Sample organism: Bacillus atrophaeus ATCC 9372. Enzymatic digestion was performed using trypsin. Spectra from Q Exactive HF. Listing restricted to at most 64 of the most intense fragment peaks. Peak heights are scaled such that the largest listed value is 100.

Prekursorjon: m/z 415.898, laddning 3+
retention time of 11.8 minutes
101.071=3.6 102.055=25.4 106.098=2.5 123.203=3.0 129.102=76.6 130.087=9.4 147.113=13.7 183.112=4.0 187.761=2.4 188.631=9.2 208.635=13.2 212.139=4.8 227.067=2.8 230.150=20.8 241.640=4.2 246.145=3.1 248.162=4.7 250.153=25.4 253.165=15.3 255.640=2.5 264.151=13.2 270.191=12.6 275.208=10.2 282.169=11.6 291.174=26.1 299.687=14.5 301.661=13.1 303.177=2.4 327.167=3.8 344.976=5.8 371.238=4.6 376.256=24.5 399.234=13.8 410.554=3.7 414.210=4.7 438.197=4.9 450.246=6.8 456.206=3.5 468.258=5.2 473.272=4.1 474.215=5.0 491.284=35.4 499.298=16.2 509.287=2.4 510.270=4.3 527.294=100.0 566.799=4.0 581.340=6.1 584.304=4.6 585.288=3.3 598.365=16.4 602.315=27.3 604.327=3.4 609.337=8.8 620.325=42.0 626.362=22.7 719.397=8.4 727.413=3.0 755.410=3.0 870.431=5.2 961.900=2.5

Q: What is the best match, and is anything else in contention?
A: LREQVEDTKK, probability 99%

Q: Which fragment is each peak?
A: 101.071 imm Q | 102.055 imm E | 129.102 y1-H2O | 130.087 y1-NH3 | 147.113 y1 | 188.631 y3^2 | 212.139 int. TK-H2O | 230.150 int. TK | 246.145 y4^2 | 253.165 b2-NH3 | 255.640 b4-NH3^2 | 264.151 b4^2 | 270.191 b2 | 275.208 y2 | 301.661 y5-H2O^2 | 371.238 a3 | 376.256 y3 | 399.234 b3 | 414.210 int. REQ | 473.272 y4-H2O | 491.284 y4 | 499.298 a4 | 509.287 b4-H2O | 510.270 b4-NH3 | 527.294 b4 | 566.799 y9^2 | 598.365 a5 | 602.315 y5-H2O | 609.337 b5-NH3 | 620.325 y5 | 626.362 b5 | 719.397 y6 | 727.413 a6 | 755.410 b6 | 870.431 b7

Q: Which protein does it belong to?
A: ClpC (BATR1942_19040, A0ABN3ZFB9), residues 449 to 458.

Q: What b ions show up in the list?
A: b2, b3, b4, b5, b6 and b7.